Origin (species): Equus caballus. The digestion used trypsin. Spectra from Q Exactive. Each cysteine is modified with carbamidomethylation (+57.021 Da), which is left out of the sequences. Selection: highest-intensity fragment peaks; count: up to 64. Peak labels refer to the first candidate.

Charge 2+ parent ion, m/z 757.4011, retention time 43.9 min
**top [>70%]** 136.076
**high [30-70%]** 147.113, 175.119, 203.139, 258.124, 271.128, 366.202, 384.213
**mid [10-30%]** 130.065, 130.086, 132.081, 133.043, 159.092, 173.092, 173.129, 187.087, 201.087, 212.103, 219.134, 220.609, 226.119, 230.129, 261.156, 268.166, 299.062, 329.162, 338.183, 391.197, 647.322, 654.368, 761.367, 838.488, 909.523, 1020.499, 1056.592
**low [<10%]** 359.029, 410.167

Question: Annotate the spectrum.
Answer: 175.12 y1 +R, 654.37 y6, 838.49 y8 +AL, 909.52 y9 +A, 1056.59 y10 +F, 258.12 b2 +AW, 329.16 b3 +A, 230.13 a2, 159.09 imm W

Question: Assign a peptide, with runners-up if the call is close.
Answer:
  AWAEFAALHGTALR, probability 99%

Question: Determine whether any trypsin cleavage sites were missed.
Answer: None were missed.